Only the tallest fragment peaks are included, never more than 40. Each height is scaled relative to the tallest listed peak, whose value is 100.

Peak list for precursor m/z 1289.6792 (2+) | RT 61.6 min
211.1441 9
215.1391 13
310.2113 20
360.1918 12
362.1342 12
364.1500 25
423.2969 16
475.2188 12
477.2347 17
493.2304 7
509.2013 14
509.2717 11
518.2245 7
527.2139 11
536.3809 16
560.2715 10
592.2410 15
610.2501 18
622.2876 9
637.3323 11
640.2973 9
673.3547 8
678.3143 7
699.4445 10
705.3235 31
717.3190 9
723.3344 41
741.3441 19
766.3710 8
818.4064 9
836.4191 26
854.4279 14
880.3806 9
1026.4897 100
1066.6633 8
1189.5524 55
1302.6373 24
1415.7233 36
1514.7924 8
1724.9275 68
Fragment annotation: 509.2717 = y4; 637.3323 = y5 +Q; 766.3710 = y6 +E; 1026.4897 = y8 +PY; 1189.5524 = y9 +Y; 1302.6373 = y10 +L; 1415.7233 = y11 +L; 1514.7924 = y12 +V; 1724.9275 = y14 +PL; 215.1391 = b2 +IT; 477.2347 = b4 +FD; 640.2973 = b5 +Y; 741.3441 = b6 +T; 854.4279 = b7 +L; 622.2876 = b5-H2O; 723.3344 = b6-H2O; 836.4191 = b7-H2O; 211.1441 = int LP; 310.2113 = int PLV; 364.1500 = int TFD; 423.2969 = int LPLV; 493.2304 = int DYTL; 518.2245 = int PYEQ; 527.2139 = int TFDY; 536.3809 = int PLVLL; 699.4445 = int PLVLLY; 717.3190 = int PYEQAQ
Top candidate: ITFDYTLPLVLLYPYEQAQYK - secure
Formula: C126H184N24O34
Error: +1.2 ppm
Measured neutral mass: 2577.344 Da

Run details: This one is from Homo sapiens. Proteins were proteolysed with trypsin. Frag. method: HCD.